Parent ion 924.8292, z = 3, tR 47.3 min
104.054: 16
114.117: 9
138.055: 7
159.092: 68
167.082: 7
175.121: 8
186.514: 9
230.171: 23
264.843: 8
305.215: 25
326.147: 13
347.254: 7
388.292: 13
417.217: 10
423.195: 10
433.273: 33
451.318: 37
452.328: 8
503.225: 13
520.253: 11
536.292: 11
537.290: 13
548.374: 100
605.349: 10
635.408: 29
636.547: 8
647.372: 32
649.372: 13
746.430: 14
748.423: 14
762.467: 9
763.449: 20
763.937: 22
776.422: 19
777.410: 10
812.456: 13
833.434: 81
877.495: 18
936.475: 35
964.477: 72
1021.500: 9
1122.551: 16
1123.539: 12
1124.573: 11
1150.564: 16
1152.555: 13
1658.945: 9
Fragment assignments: y1 +K[TMTpro] = 451.318; y2 +P = 548.374; y3 +S = 635.408; y4 +Q = 763.449; y5 +N = 877.495; b1 +[TMTpro]-Q = 433.273; b3 +VD = 647.372; b4 +E = 776.422; b5 +G = 833.434; b6 +M = 964.477; b7 +W = 1150.564; y4-NH3 = 746.430; a4 = 748.423; a6 = 936.475; internal PNN = 326.147; internal PPPNN = 520.253; internal PPNNLL = 649.372; imm(M) = 104.054; imm(W) = 159.092; whole tag = 305.215
Assignment: [TMTpro]-QVDEGMWPPPNNLLNQSPK[TMTpro]
Reliability: firm, 99%
Mods: a TMTpro tag on the N-terminus and a TMTpro tag on K19; Cleavages seen: 11 of 18; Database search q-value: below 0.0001; Source protein: SRC kinase signaling inhibitor 1 (Srcin1, Q9QWI6); Residues: 895-913; Precursor neutral mass: 2771.466 Da; Stretches of unproven order: V2-D3, P8-L14

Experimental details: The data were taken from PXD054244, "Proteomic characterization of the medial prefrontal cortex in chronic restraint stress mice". Sampled organism(s): Mus musculus. Recorded for this sample: material: medial prefrontal cortex. For digestion, trypsin was used. Measured on Orbitrap Fusion Lumos.